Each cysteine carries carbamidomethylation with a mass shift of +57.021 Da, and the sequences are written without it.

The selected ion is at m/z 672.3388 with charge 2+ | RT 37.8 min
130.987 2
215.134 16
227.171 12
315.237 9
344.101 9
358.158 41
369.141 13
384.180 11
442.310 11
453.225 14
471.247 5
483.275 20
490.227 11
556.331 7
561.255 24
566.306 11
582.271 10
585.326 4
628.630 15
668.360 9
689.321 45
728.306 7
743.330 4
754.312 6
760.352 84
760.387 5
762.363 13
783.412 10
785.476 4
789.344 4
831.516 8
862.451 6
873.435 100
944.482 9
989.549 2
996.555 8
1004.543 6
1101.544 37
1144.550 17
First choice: LEDLLAQADAER
Conf.: very strong
Modified residues: none
Precursor error: -7.3 ppm
Bond coverage: 7 of 11
Protein: Ciliary rootlet coiled-coil protein 2 (Crocc2, F6XLV1)
Residues: 102-113
Taxon: Mus musculus
Measured neutral mass: 1342.663 Da
Order taken from the database: L1-E2, D9-R12
Peaks accounted for: 490.227 (y4), 561.255 (y5), 689.321 (y6), 760.352 (y7), 873.435 (y8), 1101.544 (y10), 358.158 (b3), 471.247 (b4), 783.412 (b7), 743.330 (y7-NH3), 453.225 (b4-H2O), 566.306 (b5-H2O), 215.134 (a2)

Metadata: The sample was prepared from Mus musculus. Experimental condition: strain: C57BL/6; material: lung; extract: extracellular matrix. Cleavage enzyme: trypsin. Measured on Q Exactive HF.